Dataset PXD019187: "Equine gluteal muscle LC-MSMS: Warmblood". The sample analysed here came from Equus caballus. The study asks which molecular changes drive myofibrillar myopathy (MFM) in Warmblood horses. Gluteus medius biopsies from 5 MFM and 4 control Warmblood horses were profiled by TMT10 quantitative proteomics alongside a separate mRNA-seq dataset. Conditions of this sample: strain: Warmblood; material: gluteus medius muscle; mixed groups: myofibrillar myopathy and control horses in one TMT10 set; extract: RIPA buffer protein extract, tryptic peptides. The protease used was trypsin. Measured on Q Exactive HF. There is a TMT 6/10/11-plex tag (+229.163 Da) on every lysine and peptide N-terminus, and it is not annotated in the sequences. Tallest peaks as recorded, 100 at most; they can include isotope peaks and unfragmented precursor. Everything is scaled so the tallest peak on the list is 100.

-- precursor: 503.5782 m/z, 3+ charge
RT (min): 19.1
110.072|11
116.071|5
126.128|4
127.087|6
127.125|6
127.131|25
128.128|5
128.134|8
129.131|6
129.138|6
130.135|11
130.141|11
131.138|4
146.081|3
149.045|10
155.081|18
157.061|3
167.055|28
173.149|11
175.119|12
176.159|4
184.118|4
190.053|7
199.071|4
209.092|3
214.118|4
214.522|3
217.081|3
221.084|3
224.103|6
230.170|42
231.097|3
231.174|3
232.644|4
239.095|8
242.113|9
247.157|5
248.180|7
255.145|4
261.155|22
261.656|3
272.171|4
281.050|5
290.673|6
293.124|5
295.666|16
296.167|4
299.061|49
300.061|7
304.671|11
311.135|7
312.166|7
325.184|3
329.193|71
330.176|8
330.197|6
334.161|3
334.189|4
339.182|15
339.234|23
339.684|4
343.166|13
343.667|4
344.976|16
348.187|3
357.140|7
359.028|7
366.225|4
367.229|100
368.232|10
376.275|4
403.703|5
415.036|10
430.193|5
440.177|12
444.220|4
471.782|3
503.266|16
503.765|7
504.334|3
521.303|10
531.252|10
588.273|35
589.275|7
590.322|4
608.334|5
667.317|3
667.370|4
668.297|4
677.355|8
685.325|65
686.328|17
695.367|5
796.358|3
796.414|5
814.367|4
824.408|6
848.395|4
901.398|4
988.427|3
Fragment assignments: {"175.119": "y1", "272.171": "y2", "329.193": "y3", "444.220": "y4", "531.252": "y5", "588.273": "y6", "685.325": "y7", "343.166": "y7(2+)", "814.367": "y8", "901.398": "y9", "988.427": "y10", "367.229": "b1", "184.118": "b1(2+)", "232.644": "b2(2+)", "521.303": "b3", "261.155": "b3(2+)", "608.334": "b4", "304.671": "b4(2+)", "695.367": "b5", "348.187": "b5(2+)", "824.408": "b6", "255.145": "y2-NH3", "312.166": "y3-NH3", "667.317": "y7-H2O", "668.297": "y7-NH3", "334.161": "y7-H2O(2+)", "796.358": "y8-H2O", "590.322": "b4-H2O", "295.666": "b4-H2O(2+)", "677.355": "b5-H2O", "339.182": "b5-H2O(2+)", "403.703": "b6-H2O(2+)", "339.234": "a1", "667.370": "a5", "796.414": "a6", "127.087": "int PG-CO", "155.081": "int PG", "199.071": "int SE-H2O", "217.081": "int SE", "224.103": "int PGS-H2O", "242.113": "int PGS", "357.140": "int PGSD", "110.072": "H immonium", "230.170": "intact tag", "126.128": "reporter", "127.125": "reporter", "127.131": "reporter", "128.128": "reporter", "128.134": "reporter", "129.131": "reporter", "129.138": "reporter", "130.135": "reporter", "130.141": "reporter", "131.138": "reporter", "231.174": "intact tag+i", "261.656": "b3(2+)+i", "296.167": "b4-H2O(2+)+i", "330.197": "y3+i", "339.684": "b5-H2O(2+)+i", "343.667": "y7(2+)+i", "368.232": "b1+i", "589.275": "y6+i", "686.328": "y7+i"}
Likeliest peptide: HPGSSEPGSDGPR (confidence 0.99)
Precursor mass error: -6.0 ppm; Backbone bonds with an ion: 12 of 12; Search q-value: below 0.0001; Measured neutral mass: 1507.713 Da